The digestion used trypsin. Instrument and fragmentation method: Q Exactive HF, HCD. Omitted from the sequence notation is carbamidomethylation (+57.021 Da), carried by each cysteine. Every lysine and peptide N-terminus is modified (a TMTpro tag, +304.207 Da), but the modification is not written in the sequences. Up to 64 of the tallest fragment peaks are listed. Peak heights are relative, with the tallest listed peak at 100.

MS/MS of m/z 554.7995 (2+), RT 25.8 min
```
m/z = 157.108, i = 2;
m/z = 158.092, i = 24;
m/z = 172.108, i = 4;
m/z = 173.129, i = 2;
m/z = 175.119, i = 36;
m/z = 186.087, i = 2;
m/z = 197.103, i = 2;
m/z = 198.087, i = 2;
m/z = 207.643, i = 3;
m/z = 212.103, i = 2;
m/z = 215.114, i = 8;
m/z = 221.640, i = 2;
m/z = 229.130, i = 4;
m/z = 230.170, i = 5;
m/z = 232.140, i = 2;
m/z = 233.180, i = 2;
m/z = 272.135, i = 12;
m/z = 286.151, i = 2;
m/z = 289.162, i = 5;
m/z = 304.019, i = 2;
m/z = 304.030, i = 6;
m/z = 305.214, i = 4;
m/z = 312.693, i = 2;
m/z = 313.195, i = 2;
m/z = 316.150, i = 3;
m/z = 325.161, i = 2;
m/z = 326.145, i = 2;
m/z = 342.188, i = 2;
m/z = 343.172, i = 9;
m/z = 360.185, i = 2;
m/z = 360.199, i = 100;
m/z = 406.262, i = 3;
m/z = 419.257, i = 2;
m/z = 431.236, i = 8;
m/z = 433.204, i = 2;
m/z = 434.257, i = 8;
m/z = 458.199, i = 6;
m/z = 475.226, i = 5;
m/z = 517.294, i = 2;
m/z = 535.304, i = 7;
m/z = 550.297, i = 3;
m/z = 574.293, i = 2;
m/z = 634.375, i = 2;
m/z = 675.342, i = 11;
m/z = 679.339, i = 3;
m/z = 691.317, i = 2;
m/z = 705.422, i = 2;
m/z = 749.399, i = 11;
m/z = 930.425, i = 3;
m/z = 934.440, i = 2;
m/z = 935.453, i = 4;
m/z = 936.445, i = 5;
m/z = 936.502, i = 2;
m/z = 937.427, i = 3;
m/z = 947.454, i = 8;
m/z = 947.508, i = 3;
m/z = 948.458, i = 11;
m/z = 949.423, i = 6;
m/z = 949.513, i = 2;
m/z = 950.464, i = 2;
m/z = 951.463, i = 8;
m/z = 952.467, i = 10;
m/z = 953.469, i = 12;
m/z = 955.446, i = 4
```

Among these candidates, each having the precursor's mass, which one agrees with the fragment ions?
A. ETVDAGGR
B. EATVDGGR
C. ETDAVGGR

A, namely ETVDAGGR. Tally of matched b and y ions: 11 for A, 6 for B and 7 for C.

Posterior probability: 99%
Annotated peaks: y4 (360.199) | y1 (175.119) | y1-NH3 (158.092) | y3-NH3 (272.135) | b4 (749.399) | y7 (675.342) | y4-NH3 (343.172) | y2-NH3 (215.114) | b1 (434.257) | b2 (535.304) | y5-NH3 (458.199) | y5 (475.226) | y3 (289.162) | cleaved tag (305.214) | a1 (406.262) | internal TVD (316.150) | b3 (634.375) | y2 (232.140) | b2-H2O (517.294) | y6 (574.293) | internal AGG (186.087) | y1-H2O (157.108) | y4-H2O (342.188)
Another precursor seems to contribute: NMEAGAGR, charge 2, m/z 555.29; its peaks: y5 (431.236) | b2 (550.297) | b3 (679.339) | y7 (691.317) | b7 (935.453)